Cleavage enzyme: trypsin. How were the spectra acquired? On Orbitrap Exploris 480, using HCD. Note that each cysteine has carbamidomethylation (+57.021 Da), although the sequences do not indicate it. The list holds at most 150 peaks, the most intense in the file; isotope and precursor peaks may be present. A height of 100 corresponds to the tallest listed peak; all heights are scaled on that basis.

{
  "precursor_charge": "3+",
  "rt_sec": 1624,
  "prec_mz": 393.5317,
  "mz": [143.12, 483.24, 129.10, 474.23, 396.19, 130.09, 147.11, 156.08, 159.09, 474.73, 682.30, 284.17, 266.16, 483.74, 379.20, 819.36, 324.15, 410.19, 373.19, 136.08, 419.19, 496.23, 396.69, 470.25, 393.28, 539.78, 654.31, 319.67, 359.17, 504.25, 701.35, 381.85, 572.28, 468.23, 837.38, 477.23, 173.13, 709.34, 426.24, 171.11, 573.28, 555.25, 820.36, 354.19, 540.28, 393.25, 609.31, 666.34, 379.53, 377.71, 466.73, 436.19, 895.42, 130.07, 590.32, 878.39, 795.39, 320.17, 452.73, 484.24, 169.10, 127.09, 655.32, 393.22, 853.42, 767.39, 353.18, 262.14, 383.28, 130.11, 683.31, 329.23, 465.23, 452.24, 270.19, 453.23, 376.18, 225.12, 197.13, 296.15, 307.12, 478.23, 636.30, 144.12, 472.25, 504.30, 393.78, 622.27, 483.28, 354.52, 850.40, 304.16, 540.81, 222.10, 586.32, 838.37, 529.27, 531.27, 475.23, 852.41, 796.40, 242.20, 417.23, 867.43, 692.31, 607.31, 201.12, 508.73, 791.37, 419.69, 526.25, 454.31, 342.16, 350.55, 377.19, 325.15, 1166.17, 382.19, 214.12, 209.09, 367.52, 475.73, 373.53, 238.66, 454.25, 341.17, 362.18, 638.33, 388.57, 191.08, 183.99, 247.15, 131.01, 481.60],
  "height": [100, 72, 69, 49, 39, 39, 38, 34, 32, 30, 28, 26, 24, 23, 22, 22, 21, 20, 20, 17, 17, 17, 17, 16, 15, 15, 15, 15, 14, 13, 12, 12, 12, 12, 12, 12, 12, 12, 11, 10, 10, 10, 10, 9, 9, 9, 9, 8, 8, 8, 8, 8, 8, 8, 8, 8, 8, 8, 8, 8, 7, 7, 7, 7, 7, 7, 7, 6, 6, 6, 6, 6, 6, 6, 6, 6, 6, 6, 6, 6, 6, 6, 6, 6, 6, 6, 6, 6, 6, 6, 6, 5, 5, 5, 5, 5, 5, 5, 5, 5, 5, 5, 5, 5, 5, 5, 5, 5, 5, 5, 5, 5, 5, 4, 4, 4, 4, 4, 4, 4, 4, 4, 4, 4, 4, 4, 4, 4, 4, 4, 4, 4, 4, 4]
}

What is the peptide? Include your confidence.
(carb)-GISRDHWHK (90%)

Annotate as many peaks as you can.
m/z 129.10: y1-H2O+
m/z 130.09: y1-NH3+
m/z 130.11: y1-H2O+ isotope
m/z 147.11: y1+
m/z 159.09: imm(W)
m/z 214.12: b2+
m/z 266.16: y2-H2O+
m/z 284.17: y2+
m/z 304.16: y4++
m/z 359.17: SRD internal
m/z 452.24: y3-H2O+
m/z 470.25: y3+
m/z 472.25: ISRD internal
m/z 474.23: y7-H2O++
m/z 483.24: y7++
m/z 483.74: y7++ isotope
m/z 484.24: y7++ 2nd isotope
m/z 496.23: SRDH internal
m/z 531.27: y8-NH3++
m/z 539.78: y8++
m/z 540.28: y8++ isotope
m/z 555.25: b5-NH3+
m/z 572.28: b5+
m/z 607.31: y4+
m/z 692.31: b6-NH3+
m/z 709.34: b6+
m/z 878.39: b7-NH3+
m/z 895.42: b7+

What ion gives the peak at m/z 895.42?
Identity of m/z 895.42: b7+ - the first 7 residues (GISRDHW), charge 1+.

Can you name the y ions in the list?
y1, y2, y3, y4, y7 and y8.